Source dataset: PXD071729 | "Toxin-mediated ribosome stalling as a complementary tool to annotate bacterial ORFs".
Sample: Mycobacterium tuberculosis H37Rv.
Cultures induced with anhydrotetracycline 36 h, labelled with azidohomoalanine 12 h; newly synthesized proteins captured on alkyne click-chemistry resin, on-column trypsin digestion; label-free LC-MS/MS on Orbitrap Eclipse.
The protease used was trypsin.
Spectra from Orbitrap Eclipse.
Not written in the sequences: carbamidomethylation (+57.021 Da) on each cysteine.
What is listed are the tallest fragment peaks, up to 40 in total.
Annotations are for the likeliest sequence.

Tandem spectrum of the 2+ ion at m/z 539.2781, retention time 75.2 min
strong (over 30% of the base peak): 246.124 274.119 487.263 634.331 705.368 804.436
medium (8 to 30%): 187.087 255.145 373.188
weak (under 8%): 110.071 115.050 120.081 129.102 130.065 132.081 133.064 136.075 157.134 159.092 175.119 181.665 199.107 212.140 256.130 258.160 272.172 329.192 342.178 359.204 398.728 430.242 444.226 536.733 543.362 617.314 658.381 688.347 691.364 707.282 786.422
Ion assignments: 120.08: immonium F, 159.09: immonium W, 175.12: y1, 246.12: a2, 255.15: y2-17, 256.13: int. ASP, 272.17: y2, 274.12: b2, 342.18: y3-17, 359.20: y3, 373.19: b3, 430.24: y4, 444.23: b4, 487.26: y5, 634.33: y6, 688.35: y7-17, 705.37: y7, 786.42: y8-18, 804.44: y8
Possible peptides:
  SWVAFGASPR | 0.99
Mods: none | Elemental formula: C50H72N14O13 | Matched intensity: 86% | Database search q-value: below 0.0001 | Taxon: Mycobacterium tuberculosis